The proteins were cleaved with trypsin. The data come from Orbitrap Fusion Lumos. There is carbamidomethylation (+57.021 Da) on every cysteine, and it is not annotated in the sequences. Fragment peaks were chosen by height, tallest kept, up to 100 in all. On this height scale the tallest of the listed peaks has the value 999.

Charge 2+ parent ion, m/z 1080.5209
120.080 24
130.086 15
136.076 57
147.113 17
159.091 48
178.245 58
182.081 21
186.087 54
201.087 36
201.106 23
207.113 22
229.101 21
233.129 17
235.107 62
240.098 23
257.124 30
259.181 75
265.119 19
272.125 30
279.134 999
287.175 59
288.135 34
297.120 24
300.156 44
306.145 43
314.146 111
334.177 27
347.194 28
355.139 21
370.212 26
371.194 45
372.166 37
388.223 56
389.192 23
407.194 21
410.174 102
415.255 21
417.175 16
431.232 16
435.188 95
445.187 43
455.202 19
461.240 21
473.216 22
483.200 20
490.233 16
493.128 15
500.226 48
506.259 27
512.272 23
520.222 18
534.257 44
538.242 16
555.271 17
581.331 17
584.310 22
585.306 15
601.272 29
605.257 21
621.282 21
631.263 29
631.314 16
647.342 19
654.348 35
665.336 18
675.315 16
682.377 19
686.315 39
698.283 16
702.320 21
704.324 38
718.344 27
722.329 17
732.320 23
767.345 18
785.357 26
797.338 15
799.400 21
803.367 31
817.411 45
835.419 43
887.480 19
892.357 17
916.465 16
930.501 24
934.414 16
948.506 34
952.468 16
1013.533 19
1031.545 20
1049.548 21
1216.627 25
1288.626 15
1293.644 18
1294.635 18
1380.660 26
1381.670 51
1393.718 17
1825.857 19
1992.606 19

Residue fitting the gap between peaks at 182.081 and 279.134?
The gap equals 97.053 and corresponds to proline (P), which has a residue mass of 97.053.

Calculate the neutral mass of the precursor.
That works out to 2159.027 Da: (m/z − 1.00728) × 2.

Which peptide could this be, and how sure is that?
YAAEVSTLLTTTWGQQMPY
Assignment confidence: firm, 99%

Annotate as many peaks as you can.
y2 at 279.134 | int. GQQ at 314.146 | y3 at 410.174 | b4 at 435.188 | b2 at 235.107 | immonium Y at 136.076 | int. GQ at 186.087 | immonium W at 159.091 | int. WGQQ at 500.226 | b8-H2O at 817.411 | int. AAEV at 371.194 | b5 at 534.257 | int. AEV at 300.156 | b8 at 835.419 | int. GQQM at 445.187 | b3 at 306.145 | b7-H2O at 704.324 | int. WGQ at 372.166 | int. AE at 201.087 | b9 at 948.506 | b3-H2O at 288.135 | int. QQ at 257.124 | int. AAE at 272.125 | a5 at 506.259 | b9-H2O at 930.501 | int. MP-CO at 201.106 | a2 at 207.113 | int. TWGQ at 473.216 | int. STLL at 415.255 | a4 at 407.194 | b6 at 621.282 | b10 at 1049.548 | y1 at 182.081 | int. MP at 229.101 | b10-H2O at 1031.545 | y4-H2O at 520.222 | y7-NH3 at 892.357 | b7 at 722.329 | int. TTTW at 490.233 | b4-H2O at 417.175

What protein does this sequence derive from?
Interpain A (pin0048, A9J7N5), residues 164 to 182; the same sequence is also encoded elsewhere (other genes: 2).